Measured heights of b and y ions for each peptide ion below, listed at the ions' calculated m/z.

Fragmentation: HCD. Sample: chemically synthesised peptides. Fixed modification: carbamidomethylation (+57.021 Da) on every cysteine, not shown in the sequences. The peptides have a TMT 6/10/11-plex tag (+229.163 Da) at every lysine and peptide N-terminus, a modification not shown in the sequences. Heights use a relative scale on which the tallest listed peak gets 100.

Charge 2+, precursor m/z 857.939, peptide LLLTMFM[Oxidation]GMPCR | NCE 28
175.119 <10> y1, 343.254 <85> b1, 432.202 <25> y3, 456.338 <100> b2, 569.422 <44> b3, 620.264 <9> y5,
670.470 <23> b4, 767.300 <6> y6, 801.511 <19> b5, 914.368 <6> y7, 948.579 <8> b6, 1045.409 <8> y8,
1146.456 <16> y9, 1152.636 <7> b8, 1259.540 <10> y10, 1283.676 <12> b9, 1372.624 <8> y11

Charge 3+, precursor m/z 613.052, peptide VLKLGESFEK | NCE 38
329.239 <86> b1, 376.276 <76> y1, 400.294 <72> b3++, 442.323 <41> b2, 456.836 <50> b4++, 485.347 <40> b5++,
505.318 <42> y2, 549.868 <100> b6++, 593.384 <48> b7++, 652.387 <34> y3, 666.918 <21> b8++, 698.416 <39> y8++,
731.440 <45> b9++, 739.419 <63> y4, 754.958 <91> y9++, 799.581 <8> b3, 868.461 <14> y5, 912.665 <5> b4,
925.483 <48> y6, 1038.567 <30> y7, 1098.729 <3> b6, 1185.761 <3> b7

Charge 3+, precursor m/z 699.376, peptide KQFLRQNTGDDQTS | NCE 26
106.050 <8> y1, 207.098 <59> y2, 294.218 <8> b1++, 335.156 <5> y3, 358.247 <5> b2++, 431.781 <5> b3++,
488.323 <5> b4++, 566.374 <5> b5++, 737.948 <11> b8++, 766.459 <8> b9++, 823.973 <27> b10++, 881.486 <76> b11++,
945.515 <100> b12++, 996.039 <8> b13++

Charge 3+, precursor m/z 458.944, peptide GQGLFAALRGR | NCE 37
175.119 <15> y1, 232.140 <15> y2, 251.166 <5> y4++, 286.685 <5> y5++, 287.192 <5> b1, 322.204 <8> y6++,
388.242 <3> y3, 395.738 <13> y7++, 415.250 <15> b2, 452.280 <3> y8++, 472.272 <100> b3, 480.791 <8> y9++,
501.326 <5> y4, 544.820 <8> y10++, 572.363 <15> y5, 585.356 <92> b4, 643.400 <13> y6, 732.424 <31> b5,
790.468 <13> y7, 803.461 <10> b6, 874.498 <8> b7, 960.574 <3> y9

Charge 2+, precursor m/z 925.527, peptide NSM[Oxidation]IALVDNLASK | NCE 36
344.213 <63> b1, 376.276 <86> y1, 431.245 <59> b2, 463.308 <96> y2, 534.345 <76> y3, 578.281 <35> b3,
647.429 <29> y4, 691.365 <23> b4, 761.472 <100> y5, 762.402 <25> b5, 875.486 <30> b6, 876.499 <78> y6,
974.554 <13> b7, 975.567 <55> y7, 1088.651 <40> y8, 1159.688 <49> y9, 1203.624 <6> b9, 1272.772 <19> y10,
1316.708 <3> b10, 1387.745 <2> b11, 1419.808 <2> y11

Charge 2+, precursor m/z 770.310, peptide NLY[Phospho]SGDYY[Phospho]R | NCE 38
175.119 <60> y1, 344.213 <68> b1, 418.149 <13> y2, 457.297 <33> b2, 581.212 <100> y3, 696.239 <7> y4,
700.327 <20> b3, 753.260 <10> y5, 787.359 <7> b4, 840.292 <15> y6, 844.380 <9> b5, 959.407 <52> b6,
1083.322 <7> y7, 1122.471 <9> b7, 1196.406 <8> y8

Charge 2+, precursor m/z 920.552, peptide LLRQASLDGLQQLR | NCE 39
175.119 <41> y1, 288.203 <6> y2, 343.254 <25> b1, 416.262 <4> y3, 456.338 <11> b2, 544.320 <3> y4,
563.843 <27> b8++, 592.353 <11> b9++, 612.439 <9> b3, 648.896 <9> b10++, 657.404 <5> y5, 692.886 <2> y12++,
712.925 <18> b11++, 714.426 <100> y6, 740.498 <2> b4, 749.428 <3> y13++, 776.954 <15> b12++, 811.535 <2> b5,
829.453 <5> y7, 833.496 <5> b13++, 942.537 <2> y8, 1011.651 <3> b7, 1029.569 <5> y9, 1100.606 <5> y10,
1126.678 <38> b8, 1183.700 <4> b9, 1228.664 <4> y11, 1296.784 <4> b10, 1424.842 <3> b11

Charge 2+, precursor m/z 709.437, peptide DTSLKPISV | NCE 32
205.118 <2> y2, 345.197 <19> b1, 415.255 <14> y4, 446.245 <9> b2, 502.313 <100> b5++, 533.277 <8> b3,
550.839 <10> b6++, 607.381 <77> b7++, 646.361 <14> b4, 650.897 <50> b8++, 772.513 <13> y5, 885.597 <5> y6,
972.629 <9> y7, 1003.619 <13> b5, 1073.677 <12> y8

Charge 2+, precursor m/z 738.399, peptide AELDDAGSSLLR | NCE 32
175.119 <53> y1, 288.203 <4> y2, 301.207 <25> b1, 401.287 <2> y3, 430.250 <35> b2, 488.319 <3> y4,
543.334 <12> b3, 575.351 <3> y5, 632.373 <6> y6, 658.361 <44> b4, 703.410 <100> y7, 773.388 <85> b5,
818.437 <46> y8, 844.425 <11> b6, 901.446 <11> b7, 933.464 <15> y9, 988.478 <10> b8, 1046.548 <21> y10,
1075.510 <19> b9, 1175.590 <18> y11, 1188.595 <14> b10, 1301.679 <18> b11

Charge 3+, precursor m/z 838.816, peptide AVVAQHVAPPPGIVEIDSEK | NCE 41
301.207 <26> b1, 376.276 <53> y1, 400.276 <32> b2, 418.253 <24> b6++, 467.787 <4> b7++, 499.344 <43> b3,
503.306 <4> b8++, 505.318 <10> y2, 570.381 <50> b4, 592.350 <33> y3, 600.359 <3> b10++, 658.369 <5> y10++,
698.440 <100> b5, 706.895 <19> y11++, 707.377 <25> y4, 755.422 <2> y12++, 820.461 <15> y5, 835.499 <30> b6,
934.567 <9> b7, 949.504 <17> y6, 1005.604 <5> b8, 1048.572 <11> y7, 1161.656 <3> y8, 1218.678 <5> y9,
1315.731 <10> y10, 1412.783 <4> y11, 1509.836 <2> y12

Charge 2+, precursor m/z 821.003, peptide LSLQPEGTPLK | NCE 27
343.254 <24> b1, 376.276 <18> y1, 430.286 <18> b2, 485.792 <3> y7++, 543.370 <29> b3, 586.413 <40> y3,
671.429 <100> b4, 687.460 <3> y4, 744.482 <18> y5, 873.524 <4> y6, 897.524 <14> b6, 954.546 <2> b7,
970.577 <84> y7, 1055.593 <18> b8, 1098.636 <12> y8, 1211.720 <5> y9, 1265.730 <6> b10, 1298.752 <11> y10

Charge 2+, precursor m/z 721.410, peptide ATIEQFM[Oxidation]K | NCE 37
301.207 <73> b1, 376.276 <59> y1, 402.255 <100> b2, 515.339 <55> b3, 523.311 <5> y2, 644.382 <91> b4,
670.380 <5> y3, 772.440 <77> b5, 798.438 <5> y4, 919.509 <45> b6, 927.481 <9> y5

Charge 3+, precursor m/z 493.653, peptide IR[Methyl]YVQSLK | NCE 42
257.189 <15> b2++, 288.700 <8> y3++, 338.721 <8> b3++, 343.254 <24> b1, 376.276 <100> y1, 388.255 <5> b4++,
452.284 <14> b5++, 489.360 <38> y2, 495.800 <18> b6++, 552.342 <6> b7++, 576.392 <72> y3, 676.434 <4> b3,
704.450 <32> y4, 775.503 <7> b4, 803.519 <10> y5, 903.561 <5> b5, 966.582 <9> y6, 990.593 <8> b6,
1103.677 <3> b7